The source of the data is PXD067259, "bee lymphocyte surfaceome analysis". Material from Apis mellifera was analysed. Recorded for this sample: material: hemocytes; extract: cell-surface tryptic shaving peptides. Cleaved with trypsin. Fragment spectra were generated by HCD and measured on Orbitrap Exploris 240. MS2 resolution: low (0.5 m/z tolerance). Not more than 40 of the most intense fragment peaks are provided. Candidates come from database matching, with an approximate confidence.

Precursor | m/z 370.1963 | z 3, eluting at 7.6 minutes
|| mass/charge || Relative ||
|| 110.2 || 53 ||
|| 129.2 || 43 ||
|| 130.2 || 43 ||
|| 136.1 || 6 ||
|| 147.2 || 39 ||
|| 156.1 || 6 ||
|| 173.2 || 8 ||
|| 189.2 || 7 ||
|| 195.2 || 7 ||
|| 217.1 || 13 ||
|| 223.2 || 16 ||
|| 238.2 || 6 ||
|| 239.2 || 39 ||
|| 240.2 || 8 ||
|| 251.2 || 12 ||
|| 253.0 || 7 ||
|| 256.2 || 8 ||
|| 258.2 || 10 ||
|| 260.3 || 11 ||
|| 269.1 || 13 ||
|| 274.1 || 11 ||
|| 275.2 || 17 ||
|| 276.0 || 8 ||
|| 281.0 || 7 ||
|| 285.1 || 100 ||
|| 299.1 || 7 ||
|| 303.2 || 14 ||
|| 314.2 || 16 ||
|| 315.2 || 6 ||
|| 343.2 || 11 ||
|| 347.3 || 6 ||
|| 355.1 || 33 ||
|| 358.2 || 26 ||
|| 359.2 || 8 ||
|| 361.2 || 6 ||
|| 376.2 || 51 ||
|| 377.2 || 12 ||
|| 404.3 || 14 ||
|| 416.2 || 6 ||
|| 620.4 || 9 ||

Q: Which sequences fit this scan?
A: THHISEGSIK
Probability correct: 99%

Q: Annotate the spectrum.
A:
ion	m/z
y1	147.2
y2	260.3
y3	347.3
y4	404.3
y6	620.4
b2	239.2
b3	376.2
y1-H2O	129.2
y5-H2O++	258.2
b3-H2O	358.2
b8-H2O++	416.2
Imm-H	110.2
b3-H2O M+1	359.2
b3 M+1	377.2

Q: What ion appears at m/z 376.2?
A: Assignment for m/z 376.2: b3, i.e. the first 3 residues (THH), charge 1+.

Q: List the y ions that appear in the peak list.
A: y1, y2, y3, y4 and y6.

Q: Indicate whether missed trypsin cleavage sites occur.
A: No.